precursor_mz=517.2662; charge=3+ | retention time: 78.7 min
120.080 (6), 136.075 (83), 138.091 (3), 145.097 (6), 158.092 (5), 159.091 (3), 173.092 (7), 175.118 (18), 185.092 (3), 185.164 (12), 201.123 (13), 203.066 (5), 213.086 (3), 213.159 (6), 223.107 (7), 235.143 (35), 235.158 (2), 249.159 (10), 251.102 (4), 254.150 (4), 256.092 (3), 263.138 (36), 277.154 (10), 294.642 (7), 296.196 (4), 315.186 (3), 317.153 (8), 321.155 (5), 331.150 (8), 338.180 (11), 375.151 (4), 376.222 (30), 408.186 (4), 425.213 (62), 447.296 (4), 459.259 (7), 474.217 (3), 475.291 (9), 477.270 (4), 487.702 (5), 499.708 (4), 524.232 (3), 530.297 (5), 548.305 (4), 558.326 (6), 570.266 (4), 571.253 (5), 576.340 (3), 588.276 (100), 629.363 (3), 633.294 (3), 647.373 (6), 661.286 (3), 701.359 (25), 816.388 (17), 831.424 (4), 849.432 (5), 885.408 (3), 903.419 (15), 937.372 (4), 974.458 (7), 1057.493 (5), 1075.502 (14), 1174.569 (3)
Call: VYLVTASDLYSYR
Estimated confidence: secure
Modifications: none | Chemical formula: C72H108N16O22 | Calculated mass: 1548.7824 Da | Error: -3.6 ppm | Explained intensity: 87% | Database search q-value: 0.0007 | Protein match: Beta propeller domain containing protein (NVIE_002220, A0A060HML7) | Protein positions: 273-285
Peaks accounted for:
ion	m/z
Y immonium	136.075
internal-TA-CO	145.097
y1-NH3+	158.092
internal-TA	173.092
y1+	175.118
internal-LV-CO	185.164
internal-VT	201.123
internal-SD	203.066
internal-LV	213.159
internal-YS-CO	223.107
a2+	235.143
internal-YL-CO	249.159
internal-YS	251.102
b2+	263.138
internal-YL	277.154
y4++	294.642
y2-NH3+	321.155
y2+	338.180
internal-TASD	375.151
b3+	376.222
y3-NH3+	408.186
y3+	425.213
a4+	447.296
b4+	475.291
internal-YLVT	477.270
b5-H2O+	558.326
y4-H2O+	570.266
y4-NH3+	571.253
b5+	576.340
y4+	588.276
b6-H2O+	629.363
b6+	647.373
y5+	701.359
y6+	816.388
b8-H2O+	831.424
b8+	849.432
y7-H2O+	885.408
y7+	903.419
y8+	974.458
y9-H2O+	1057.493
y9+	1075.502
y10+	1174.569

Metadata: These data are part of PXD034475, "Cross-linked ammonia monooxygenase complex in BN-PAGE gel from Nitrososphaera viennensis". The analysed material came from Nitrososphaera viennensis EN76. The proteins had been digested by trypsin. Recorded with HCD fragmentation (instrument: Q Exactive HF).